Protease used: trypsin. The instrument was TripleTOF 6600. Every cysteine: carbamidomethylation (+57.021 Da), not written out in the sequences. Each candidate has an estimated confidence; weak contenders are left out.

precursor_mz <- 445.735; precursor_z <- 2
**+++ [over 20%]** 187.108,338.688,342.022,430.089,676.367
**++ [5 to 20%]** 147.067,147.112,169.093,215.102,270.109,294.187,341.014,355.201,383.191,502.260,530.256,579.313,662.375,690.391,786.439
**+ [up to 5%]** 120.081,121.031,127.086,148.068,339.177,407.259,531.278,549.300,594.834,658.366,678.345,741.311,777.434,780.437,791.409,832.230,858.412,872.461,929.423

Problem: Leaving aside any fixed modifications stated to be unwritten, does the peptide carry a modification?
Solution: No.

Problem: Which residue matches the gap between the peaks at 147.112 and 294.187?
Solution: Observed 147.075, residue mass 147.068, matched to phenylalanine (F).

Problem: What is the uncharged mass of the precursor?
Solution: 889.455 Da, from (m/z − 1.00728) × 2.

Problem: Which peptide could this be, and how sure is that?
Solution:
1. DVPGDIFK 95%

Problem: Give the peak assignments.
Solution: immonium F = 120.08; y1 = 147.11; a2 = 187.11; b2 = 215.10; int PGD = 270.11; y2 = 294.19; y6^2 = 338.69; int PGDI = 383.19; y3 = 407.26; int PGDIF = 530.26; y5 = 579.31; y6-18 = 658.37; y6 = 676.37

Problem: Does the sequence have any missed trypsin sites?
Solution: Zero.

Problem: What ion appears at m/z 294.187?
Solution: What appears at m/z 294.187 is y2, namely the last 2 residues (FK), charge 1+.